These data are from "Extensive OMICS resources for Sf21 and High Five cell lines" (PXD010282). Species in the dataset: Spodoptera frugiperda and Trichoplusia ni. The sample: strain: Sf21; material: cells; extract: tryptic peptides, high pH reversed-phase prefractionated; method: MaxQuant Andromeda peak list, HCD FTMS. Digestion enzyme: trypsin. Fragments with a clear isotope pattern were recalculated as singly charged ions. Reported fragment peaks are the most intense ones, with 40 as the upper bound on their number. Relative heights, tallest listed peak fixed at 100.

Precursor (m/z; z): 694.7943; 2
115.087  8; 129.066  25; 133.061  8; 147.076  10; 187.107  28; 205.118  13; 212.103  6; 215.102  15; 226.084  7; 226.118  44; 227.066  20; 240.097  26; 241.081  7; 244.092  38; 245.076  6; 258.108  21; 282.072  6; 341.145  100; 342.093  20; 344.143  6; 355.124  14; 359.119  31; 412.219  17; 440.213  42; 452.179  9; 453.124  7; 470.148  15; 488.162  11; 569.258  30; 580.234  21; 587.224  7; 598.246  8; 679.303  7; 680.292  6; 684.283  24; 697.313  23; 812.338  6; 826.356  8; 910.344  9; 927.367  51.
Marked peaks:
  205.12 y2
  258.11 b2
  598.25 b5
  697.31 b6
  826.36 b7
  187.11 y2-H2O
  240.10 b2-H2O
  241.08 b2-NH3
  580.23 b5-H2O
  679.30 b6-H2O
  680.29 b6-NH3
  341.15 internal-PQD
  344.14 internal-DVE
  359.12 internal-DQD
  440.21 internal-PQDV
  488.16 internal-EDQD
  569.26 internal-PQDVE
  684.28 internal-PQDVED
Ranked matches:
* EQPQDVEDQDVS, high
Elemental formula: C55H85N15O27; Theoretical neutral mass: 1387.5739 Da; Error: +0.1 ppm; Share of listed intensity explained: 54%; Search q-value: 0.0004; Observed mass: 1387.574 Da; Stretches of unproven order: E1-Q2, P3-D5, D8-D10, V11-S12